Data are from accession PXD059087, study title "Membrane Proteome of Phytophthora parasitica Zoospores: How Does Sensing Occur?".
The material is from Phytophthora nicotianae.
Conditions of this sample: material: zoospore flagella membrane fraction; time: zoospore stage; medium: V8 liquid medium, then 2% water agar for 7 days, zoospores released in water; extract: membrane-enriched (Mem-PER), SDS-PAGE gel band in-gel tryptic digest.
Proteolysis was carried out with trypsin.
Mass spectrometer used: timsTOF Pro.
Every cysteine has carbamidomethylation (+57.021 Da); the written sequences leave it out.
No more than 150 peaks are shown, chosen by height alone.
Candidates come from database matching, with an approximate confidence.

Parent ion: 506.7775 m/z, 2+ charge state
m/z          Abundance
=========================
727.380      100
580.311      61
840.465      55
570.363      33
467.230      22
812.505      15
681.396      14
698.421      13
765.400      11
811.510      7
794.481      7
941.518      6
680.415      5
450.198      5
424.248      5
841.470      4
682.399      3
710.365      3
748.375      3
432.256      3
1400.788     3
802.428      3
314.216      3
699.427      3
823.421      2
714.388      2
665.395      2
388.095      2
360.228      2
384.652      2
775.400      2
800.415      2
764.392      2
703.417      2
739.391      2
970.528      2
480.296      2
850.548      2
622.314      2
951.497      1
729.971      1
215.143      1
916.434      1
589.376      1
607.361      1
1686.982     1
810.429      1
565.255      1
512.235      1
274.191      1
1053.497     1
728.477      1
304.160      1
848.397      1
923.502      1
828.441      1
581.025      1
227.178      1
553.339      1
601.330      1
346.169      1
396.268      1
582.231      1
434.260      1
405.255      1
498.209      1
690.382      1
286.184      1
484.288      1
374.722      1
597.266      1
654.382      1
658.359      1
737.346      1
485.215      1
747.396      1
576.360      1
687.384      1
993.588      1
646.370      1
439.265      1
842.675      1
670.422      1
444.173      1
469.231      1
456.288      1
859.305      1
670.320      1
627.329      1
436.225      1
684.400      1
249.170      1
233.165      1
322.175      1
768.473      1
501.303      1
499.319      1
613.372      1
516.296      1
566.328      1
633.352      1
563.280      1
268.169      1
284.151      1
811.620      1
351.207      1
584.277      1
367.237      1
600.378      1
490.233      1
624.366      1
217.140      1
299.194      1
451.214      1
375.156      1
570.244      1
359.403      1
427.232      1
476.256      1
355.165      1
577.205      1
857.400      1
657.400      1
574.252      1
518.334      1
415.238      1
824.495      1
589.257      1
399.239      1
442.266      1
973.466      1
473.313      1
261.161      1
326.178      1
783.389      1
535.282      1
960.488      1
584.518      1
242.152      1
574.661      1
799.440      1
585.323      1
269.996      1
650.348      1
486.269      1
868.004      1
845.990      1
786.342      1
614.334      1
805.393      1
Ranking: {"ATLFIYER": 0.99}
Formula: C48H73N11O13
Intensity explained: 52%
Backbone bonds with an ion: 6 of 7
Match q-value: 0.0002
Observed mass: 1011.540 Da
Ions assigned: y5 727.380, y4 580.311, y6 840.465, y3 467.230, y7 941.518, y3-NH3 450.198, y6 iso1 841.470, y5-NH3 710.365, y2 304.160, y7-H2O 923.502, internal LF-CO 233.165, y4-NH3 563.280, b3-H2O 268.169, b4-H2O 415.238, internal LF 261.161